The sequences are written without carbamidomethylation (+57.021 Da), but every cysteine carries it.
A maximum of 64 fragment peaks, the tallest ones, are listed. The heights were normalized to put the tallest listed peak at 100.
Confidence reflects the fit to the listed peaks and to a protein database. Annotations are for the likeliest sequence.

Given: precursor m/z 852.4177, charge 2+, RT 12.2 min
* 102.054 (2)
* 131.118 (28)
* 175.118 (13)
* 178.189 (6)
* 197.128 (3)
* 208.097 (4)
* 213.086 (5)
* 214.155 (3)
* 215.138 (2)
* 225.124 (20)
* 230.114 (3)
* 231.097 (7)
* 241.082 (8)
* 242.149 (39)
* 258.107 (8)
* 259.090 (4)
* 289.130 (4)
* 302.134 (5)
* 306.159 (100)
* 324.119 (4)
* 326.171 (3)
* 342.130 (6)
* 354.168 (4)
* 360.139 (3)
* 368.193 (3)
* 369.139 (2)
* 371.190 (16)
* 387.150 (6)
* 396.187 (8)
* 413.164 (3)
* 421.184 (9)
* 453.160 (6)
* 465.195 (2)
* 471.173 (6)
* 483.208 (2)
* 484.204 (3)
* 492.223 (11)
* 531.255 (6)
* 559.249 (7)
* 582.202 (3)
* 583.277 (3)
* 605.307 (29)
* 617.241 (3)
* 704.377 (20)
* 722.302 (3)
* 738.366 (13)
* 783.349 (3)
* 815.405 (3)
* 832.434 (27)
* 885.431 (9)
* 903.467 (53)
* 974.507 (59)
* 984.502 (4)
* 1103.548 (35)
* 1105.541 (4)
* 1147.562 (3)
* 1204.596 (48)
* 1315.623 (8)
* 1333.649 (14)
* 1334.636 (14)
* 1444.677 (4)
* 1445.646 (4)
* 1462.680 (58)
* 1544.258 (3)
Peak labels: {"175.118": "y1", "306.159": "y2", "421.184": "y3", "492.223": "y4", "605.307": "y5", "704.377": "y6", "832.434": "y7", "903.467": "y8", "974.507": "y9", "1103.548": "y10", "1204.596": "y11", "1333.649": "y12", "1462.680": "y13", "242.149": "b2", "371.190": "b3", "289.130": "y2-NH3", "815.405": "y7-NH3", "1315.623": "y12-H2O", "1444.677": "y13-H2O", "1445.646": "y13-NH3", "225.124": "b2-NH3", "354.168": "b3-NH3", "483.208": "b4-NH3", "583.277": "b5-H2O", "783.349": "b7-H2O", "214.155": "a2", "213.086": "internal ET-H2O", "230.114": "internal QE-CO", "231.097": "internal ET", "241.082": "internal EE-H2O", "258.107": "internal QE", "259.090": "internal EE", "302.134": "internal TEA", "342.130": "internal EET-H2O", "360.139": "internal EET", "369.139": "internal QEE-H2O", "387.150": "internal QEE", "102.054": "immonium E"}
Plausible peptides: {"LQEETEAAQVLADMR": "secure"}
Modified residues: none
Bond coverage: 13 of 14
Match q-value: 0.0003
Precursor neutral mass: 1702.821 Da

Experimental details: The peptides come from proteins digested with trypsin. The mass spectrometer was Orbitrap Fusion Lumos.